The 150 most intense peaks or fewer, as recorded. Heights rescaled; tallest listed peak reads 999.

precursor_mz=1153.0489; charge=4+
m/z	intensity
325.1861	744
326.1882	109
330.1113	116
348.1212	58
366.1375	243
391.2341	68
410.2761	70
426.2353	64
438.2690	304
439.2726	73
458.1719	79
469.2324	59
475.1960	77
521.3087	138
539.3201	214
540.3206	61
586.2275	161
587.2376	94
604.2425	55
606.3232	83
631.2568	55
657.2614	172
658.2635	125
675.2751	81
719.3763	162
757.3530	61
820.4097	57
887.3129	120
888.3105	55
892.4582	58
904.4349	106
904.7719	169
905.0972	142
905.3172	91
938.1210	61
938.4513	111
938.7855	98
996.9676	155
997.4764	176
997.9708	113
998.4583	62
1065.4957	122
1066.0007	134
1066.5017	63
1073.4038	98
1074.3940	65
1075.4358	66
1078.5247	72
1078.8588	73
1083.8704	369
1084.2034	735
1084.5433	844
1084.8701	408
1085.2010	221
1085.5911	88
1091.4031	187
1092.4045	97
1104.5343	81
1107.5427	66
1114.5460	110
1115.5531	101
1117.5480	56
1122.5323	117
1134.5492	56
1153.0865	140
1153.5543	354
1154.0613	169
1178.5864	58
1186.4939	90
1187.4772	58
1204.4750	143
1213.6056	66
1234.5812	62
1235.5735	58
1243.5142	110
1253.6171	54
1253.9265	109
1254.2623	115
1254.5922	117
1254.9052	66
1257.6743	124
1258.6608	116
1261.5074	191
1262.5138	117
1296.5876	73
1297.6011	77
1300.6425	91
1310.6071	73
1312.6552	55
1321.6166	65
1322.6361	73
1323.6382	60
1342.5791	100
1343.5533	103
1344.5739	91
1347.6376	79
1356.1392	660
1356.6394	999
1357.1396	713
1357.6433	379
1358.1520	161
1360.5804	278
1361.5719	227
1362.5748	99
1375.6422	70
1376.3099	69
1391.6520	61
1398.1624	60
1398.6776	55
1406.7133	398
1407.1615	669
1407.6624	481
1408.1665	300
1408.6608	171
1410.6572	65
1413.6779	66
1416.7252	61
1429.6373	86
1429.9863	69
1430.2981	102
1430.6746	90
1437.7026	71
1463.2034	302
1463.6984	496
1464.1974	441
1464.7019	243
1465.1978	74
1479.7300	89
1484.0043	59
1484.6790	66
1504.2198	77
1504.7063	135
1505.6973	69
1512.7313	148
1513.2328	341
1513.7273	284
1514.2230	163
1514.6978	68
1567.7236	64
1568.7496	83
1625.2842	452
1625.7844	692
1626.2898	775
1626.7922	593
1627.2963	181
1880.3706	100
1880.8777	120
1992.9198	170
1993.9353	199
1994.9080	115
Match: EAM(ox)QQADDWLGVPQVITPEEIIHPDVDEHSVMTYLSQFPK
Posterior probability: 99%
Runners-up: none
Modifications: oxidation on M3
Calculated monoisotopic mass: 4608.1829 Da
Bond coverage: 22 of 39
Species: Homo sapiens
Precursor neutral mass: 4608.166 Da
Residues whose order the peaks leave open: E1-M3, P13-Q14, P18-E20, P24-E28, M32-Y34, S36-Q37, F38-K40
Ion assignments: 325.1861 internal VPQ; 326.1882 internal VPQ M+1; 330.1113 b3-H2O; 348.1212 b3; 391.2341 y3; 438.2690 internal PQVI; 439.2726 internal PQVI M+1; 458.1719 b4-H2O; 475.1960 internal AM(ox)QQ; 539.3201 internal PQVIT; 540.3206 internal PQVIT M+1; 586.2275 b5-H2O; 604.2425 b5; 606.3232 y5; 657.2614 b6-H2O; 658.2635 b6-H2O M+1; 675.2751 b6; 719.3763 y12^2; 887.3129 b8-H2O; 888.3105 b8-H2O M+1; 904.4349 y23^3; 904.7719 y23^3 M+1; 905.3172 b8; 938.1210 y24^3; 938.4513 y24^3 M+1; 938.7855 y24^3 M+2; 996.9676 y17^2; 997.4764 y17^2 M+1; 997.9708 y17^2 M+2; 1065.4957 y18^2; 1066.0007 y18^2 M+1; 1066.5017 y18^2 M+2; 1073.4038 b9-H2O; 1074.3940 b9-NH3; 1083.8704 y28^3; 1084.2034 y28^3 M+1; 1084.5433 y28^3 M+2; 1084.8701 y28^3 M+3; 1091.4031 b9; 1092.4045 b9 M+1; 1114.5460 y9; 1115.5531 y9 M+1; 1178.5864 y20^2; 1186.4939 b10-H2O; 1187.4772 b10-NH3; 1204.4750 b10; 1213.6056 y10; 1234.5812 y21-NH3^2; 1243.5142 b11-H2O; 1261.5074 b11; 1262.5138 b11 M+1; 1297.6011 b34^3; 1300.6425 y11; 1342.5791 b12-H2O; 1343.5533 b12-NH3; 1347.6376 y23-NH3^2; 1356.1392 y23^2; 1356.6394 y23^2 M+1; 1357.1396 y23^2 M+2; 1357.6433 y23^2 M+3; 1360.5804 b12; 1398.1624 y24-NH3^2; 1437.7026 y12; 1463.2034 y25^2; 1463.6984 y25^2 M+1; 1464.1974 y25^2 M+2; 1464.7019 y25^2 M+3; 1504.2198 y26-NH3^2; 1512.7313 y26^2; 1513.2328 b27-H2O^2; 1513.7273 b27-H2O^2 M+1; 1514.2230 b27-H2O^2 M+2; 1625.2842 y28^2; 1625.7844 y28^2 M+1; 1626.2898 y28^2 M+2; 1626.7922 y28^2 M+3; 1992.9198 y17; 1993.9353 y17 M+1

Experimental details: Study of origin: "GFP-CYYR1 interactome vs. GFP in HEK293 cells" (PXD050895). Derived from Homo sapiens. Recorded for this sample: strain: HEK293; material: cell lysate; extract: GFP-Trap affinity pull-down. The proteins were cleaved with trypsin. Recorded with HCD fragmentation (instrument: Q Exactive HF-X).